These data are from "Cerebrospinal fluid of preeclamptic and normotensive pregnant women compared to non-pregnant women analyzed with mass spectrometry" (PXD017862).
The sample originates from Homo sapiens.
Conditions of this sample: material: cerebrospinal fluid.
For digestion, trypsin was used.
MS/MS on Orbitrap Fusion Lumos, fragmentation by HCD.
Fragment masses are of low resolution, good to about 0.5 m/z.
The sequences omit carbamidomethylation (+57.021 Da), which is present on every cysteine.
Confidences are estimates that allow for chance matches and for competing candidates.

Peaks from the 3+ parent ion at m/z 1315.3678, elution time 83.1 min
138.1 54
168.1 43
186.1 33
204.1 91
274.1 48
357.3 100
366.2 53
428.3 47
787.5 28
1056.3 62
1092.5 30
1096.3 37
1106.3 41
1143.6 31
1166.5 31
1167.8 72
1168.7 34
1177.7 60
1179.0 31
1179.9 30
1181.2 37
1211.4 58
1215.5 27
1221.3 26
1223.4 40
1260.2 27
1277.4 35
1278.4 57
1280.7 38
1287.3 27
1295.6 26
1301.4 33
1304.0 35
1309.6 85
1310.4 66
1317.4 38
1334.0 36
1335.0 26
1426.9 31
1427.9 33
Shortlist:
1) LSITGTYDLKSVLGQLGITKVFSNGADLSGVTEEAPLK and a sodium ion in place of a proton (+21.982 Da), position not fixed by the fragments | 40%
Measured neutral mass: 3943.082 Da
Fragment annotation:
357.3  y3
428.3  y4
787.5  y7
1092.5  b10
1143.6  y11
1177.7  y34^3
1211.4  y35^3 or b23^2
1277.4  y25^2
1280.7  y12
1309.6  precursor-H2O^3
1334.0  y26^2
1426.9  y28^2